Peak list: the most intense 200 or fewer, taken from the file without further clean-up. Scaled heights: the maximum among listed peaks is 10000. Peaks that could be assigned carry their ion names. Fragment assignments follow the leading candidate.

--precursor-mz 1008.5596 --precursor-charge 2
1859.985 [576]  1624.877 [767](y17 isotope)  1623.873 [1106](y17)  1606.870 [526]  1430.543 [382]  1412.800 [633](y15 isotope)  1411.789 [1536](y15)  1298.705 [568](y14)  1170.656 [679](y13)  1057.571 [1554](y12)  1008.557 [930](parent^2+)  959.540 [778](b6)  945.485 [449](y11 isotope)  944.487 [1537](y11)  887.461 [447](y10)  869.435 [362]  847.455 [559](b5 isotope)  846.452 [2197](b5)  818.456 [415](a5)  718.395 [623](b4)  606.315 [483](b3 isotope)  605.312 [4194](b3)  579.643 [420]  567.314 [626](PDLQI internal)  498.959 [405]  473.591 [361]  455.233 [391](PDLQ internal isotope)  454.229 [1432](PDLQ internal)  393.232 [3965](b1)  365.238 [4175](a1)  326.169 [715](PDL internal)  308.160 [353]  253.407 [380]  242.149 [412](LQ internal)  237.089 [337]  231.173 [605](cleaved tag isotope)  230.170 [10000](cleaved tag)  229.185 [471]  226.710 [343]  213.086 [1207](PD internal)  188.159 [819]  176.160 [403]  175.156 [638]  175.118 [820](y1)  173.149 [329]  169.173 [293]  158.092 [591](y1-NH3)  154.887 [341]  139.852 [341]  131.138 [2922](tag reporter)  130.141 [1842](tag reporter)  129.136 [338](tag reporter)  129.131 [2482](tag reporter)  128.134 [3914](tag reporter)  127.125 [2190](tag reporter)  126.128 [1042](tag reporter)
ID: [TMT6plex]-YPDLQIIGGNVATAAGAR 90%
PTMs: a TMT 6/10/11-plex tag on the N-terminus
Elemental formula: C86[13C]4H147N24[15N]O27
Neutral mass: 2015.105 Da
Stretches of unproven order: P2-D3, G9-A17

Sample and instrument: Proteins were cut into peptides with trypsin.